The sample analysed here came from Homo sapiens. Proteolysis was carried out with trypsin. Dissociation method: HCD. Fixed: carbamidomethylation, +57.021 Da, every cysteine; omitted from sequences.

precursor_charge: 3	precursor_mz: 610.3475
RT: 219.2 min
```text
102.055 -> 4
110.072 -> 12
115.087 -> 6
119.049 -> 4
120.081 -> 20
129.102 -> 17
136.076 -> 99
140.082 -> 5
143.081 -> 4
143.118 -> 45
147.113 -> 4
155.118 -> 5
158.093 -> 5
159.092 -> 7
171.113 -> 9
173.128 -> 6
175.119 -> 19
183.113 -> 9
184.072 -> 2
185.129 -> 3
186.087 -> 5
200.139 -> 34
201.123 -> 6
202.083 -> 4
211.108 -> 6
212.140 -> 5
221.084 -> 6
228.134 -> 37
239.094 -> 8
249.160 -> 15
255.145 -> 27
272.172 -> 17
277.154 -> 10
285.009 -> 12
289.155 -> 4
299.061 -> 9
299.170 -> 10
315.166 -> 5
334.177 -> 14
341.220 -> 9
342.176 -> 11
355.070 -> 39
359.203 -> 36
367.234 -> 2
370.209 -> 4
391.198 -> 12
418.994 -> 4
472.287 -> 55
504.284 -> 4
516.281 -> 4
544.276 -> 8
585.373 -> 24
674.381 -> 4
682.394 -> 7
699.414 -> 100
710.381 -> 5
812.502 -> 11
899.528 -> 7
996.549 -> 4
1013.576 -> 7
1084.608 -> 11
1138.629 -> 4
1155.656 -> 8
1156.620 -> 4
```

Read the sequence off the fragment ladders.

The precursor at m/z 610.3475, charge 3+, has a neutral mass of 1828.021 Da.

Beginning at water plus a proton (19.018), read the y ions from the C-terminus:
y1 175.119: +156.101 = R
y2 272.172: +97.053 = P
y3 359.203: +87.031 = S
y4 472.287: +113.084 = L/I
y5 585.373: +113.086 = L/I
y6 699.414: +114.041 = N
y7 812.502: +113.088 = L/I
y8 899.528: +87.026 = S
y9 1013.576: +114.048 = N
y10 1084.608: +71.032 = A
y11 1155.656: +71.048 = A
Last y ion to whole peptide (MH+): 673.37 = a stretch of undetermined residues

The b ladder begins at 1.007 (a proton) and is read from the N-terminus:
b2 171.113: +170.106 = a gap that could be A + V, or G + L/I
b3 334.177: +163.064 = Y
b? 674.381: +340.204 = a stretch of undetermined residues

From these steps alone: [170.106]Y[340.204]AANSLNLLSPR. Each L may be isoleucine.

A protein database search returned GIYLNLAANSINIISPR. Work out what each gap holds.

170.106 Da is GI, whose residues add up to 170.106.
340.204 Da is LNL, whose residues add up to 340.211.
The whole peptide comes to 1828.021 Da, against 1828.021 measured.

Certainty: very strong
Interpreted peaks: y6 at 699.414 | Imm-Y at 136.076 | y4 at 472.287 | a2 at 143.118 | y4-NH3^2 at 228.134 | y3 at 359.203 | y2-NH3 at 255.145 | y5 at 585.373 | y1 at 175.119 | y2 at 272.172 | int(IY-CO) at 249.160 | b3 at 334.177 | int(YLN) at 391.198 | y3-NH3 at 342.176 | y10 at 1084.608 | y7 at 812.502 | int(IY) at 277.154 | int(NLA) at 299.170 | int(LNL) at 341.220 | b2 at 171.113 | int(SI-H2O) at 183.113 | y11 at 1155.656 | b5-NH3 at 544.276 | y9 at 1013.576 | y6-NH3 at 682.394 | y8 at 899.528 | int(AA-CO) at 115.087 | int(SI-CO) at 173.128 | int(SI) at 201.123 | int(AN) at 186.087 | int(NSI) at 315.166 | y1-NH3 at 158.093 | int(NS) at 202.083 | b6 at 674.381 | int(IYLN) at 504.284 | int(NLAA) at 370.209 | y11-NH3 at 1138.629 | y9-NH3 at 996.549 | int(AA) at 143.081 | int(LA) at 185.129 | int(NS-H2O) at 184.072